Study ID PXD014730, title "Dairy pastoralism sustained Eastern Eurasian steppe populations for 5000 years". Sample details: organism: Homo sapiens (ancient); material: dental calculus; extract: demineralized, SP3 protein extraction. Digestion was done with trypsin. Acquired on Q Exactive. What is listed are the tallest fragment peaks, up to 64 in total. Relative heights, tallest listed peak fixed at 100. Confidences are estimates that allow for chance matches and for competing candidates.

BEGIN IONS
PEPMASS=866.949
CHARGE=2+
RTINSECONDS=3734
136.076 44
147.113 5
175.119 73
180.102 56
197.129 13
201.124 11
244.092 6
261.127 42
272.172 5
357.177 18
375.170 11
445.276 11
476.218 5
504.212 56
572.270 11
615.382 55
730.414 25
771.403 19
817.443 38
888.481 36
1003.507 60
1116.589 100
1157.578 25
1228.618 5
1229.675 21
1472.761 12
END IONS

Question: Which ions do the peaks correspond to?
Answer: y1 at 147.113, b2-CH4SO at 197.129, int NE at 244.092, b2 at 261.127, int NEI at 357.177, b3 at 375.170, y5 at 445.276, a4 at 476.218, b4 at 504.212, y7 at 615.382, y8 at 730.414, y9 at 817.443, y10 at 888.481, y11 at 1003.507, y12 at 1116.589, y13 at 1229.675, y15 at 1472.761

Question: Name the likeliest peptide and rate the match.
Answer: LM[Oxidation]NEILDASN[Deamidated]GLGAAVK
Certainty: 99%

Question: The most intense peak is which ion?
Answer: For m/z 1116.589, the assignment is y12: the last 12 residues (LDASNGLGAAVK), charge 1+.